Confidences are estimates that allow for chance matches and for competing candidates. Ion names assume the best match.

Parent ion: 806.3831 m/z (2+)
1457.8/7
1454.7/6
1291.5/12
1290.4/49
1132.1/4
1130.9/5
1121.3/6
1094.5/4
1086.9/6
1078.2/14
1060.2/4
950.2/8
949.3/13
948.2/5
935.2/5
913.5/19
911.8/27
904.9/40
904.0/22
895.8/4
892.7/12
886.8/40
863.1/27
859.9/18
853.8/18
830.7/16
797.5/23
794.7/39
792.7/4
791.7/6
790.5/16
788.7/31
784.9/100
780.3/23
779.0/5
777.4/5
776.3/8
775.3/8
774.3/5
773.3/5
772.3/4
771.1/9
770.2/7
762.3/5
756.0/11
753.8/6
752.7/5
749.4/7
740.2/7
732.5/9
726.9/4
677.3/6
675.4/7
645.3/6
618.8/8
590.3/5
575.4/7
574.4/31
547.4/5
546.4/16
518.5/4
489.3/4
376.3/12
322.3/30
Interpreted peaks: y2 (322.3), y7 (935.2), y8 (1121.3), b3 (677.3), b4 (863.1), b6 (1078.2), b8 (1290.4), b6-18 (1060.2), precursor-18^2+ (797.5), b8 isotope (1291.5)
Candidate: (+229.16)-TC(+57.02)WWSQPDFR - 99%
PTMs: a TMT 6/10/11-plex tag on the N-terminus and carbamidomethylation on C2 | Molecular formula: C71[13C]4H103N18[15N]O19S | Theoretical neutral mass: 1610.7503 Da | Mass error: +0.8 ppm | Matched intensity: 20% | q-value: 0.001

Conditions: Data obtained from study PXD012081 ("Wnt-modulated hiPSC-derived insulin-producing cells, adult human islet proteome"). The sample analysed here came from Homo sapiens. The sample: run type: fraction series; material: hiPSC-derived pancreatic endocrine cells and adult pancreatic islets (mixed in TMT pool); extract: basic pH reversed-phase peptide fraction. Peptides were generated by digestion with trypsin. Setup: Orbitrap Fusion, CID. Low-resolution MS/MS; allow 0.5 m/z on fragment masses.